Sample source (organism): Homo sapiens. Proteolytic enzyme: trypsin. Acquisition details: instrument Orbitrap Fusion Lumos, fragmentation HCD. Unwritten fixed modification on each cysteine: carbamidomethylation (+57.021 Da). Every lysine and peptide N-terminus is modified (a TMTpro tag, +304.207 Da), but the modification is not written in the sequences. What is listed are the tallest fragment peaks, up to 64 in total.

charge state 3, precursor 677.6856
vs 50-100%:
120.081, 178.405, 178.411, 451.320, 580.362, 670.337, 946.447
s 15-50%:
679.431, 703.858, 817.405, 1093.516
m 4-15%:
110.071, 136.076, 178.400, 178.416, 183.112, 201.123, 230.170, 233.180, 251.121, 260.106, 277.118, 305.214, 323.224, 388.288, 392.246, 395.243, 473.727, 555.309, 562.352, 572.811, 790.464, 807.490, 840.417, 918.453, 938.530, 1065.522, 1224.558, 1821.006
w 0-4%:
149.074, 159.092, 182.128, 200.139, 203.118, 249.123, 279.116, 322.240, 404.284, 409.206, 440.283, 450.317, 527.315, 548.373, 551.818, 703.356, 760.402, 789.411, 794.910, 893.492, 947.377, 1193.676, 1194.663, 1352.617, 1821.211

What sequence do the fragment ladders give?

Converting the precursor at m/z 677.6856 (3+) to neutral mass gives 2030.035 Da.

y series (read from the C-terminus; start 19.018, water plus a proton):
y1 451.320: +432.302 = K(+304.21)
y2 580.362: +129.042 = E
y3 679.431: +99.069 = V
y4 807.490: +128.059 = Q
y5 938.530: +131.040 = M
Gap from the last y ion to MH+: 1092.51 = an unassigned stretch

b ladder as read from the N-terminus, with a proton (1.007) as the base:
b1 392.246: +391.239 = S with the terminal +304.21
b2 555.309: +163.063 = Y
b3 670.337: +115.028 = D
b4 817.405: +147.068 = F
b5 946.447: +129.042 = E
b6 1093.516: +147.069 = F
b7 1224.558: +131.042 = M
b8 1352.617: +128.059 = Q
Spacing between the final b ion and MH+ minus water: 660.41 = an unassigned stretch

We match the spectrum to SYDFEFMQVEK, calculated mass 2030.032 Da.

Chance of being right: 0.99
Identified fragments:
m/z 946.447: b5
m/z 120.081: immonium F
m/z 580.362: y2
m/z 451.320: y1
m/z 670.337: b3
m/z 1093.516: b6
m/z 679.431: y3
m/z 817.405: b4
m/z 790.464: y4-NH3
m/z 305.214: whole tag
m/z 562.352: y2-H2O
m/z 260.106: internal MQ
m/z 807.490: y4
m/z 251.121: internal FM-CO
m/z 1065.522: a6
m/z 555.309: b2
m/z 1224.558: b7
m/z 277.118: internal FE
m/z 392.246: b1
m/z 918.453: a5
m/z 938.530: y5
m/z 136.076: immonium Y
m/z 395.243: y4-H2O 2+
m/z 279.116: internal FM
m/z 789.411: a4
m/z 527.315: a2
m/z 249.123: internal FE-CO
m/z 1352.617: b8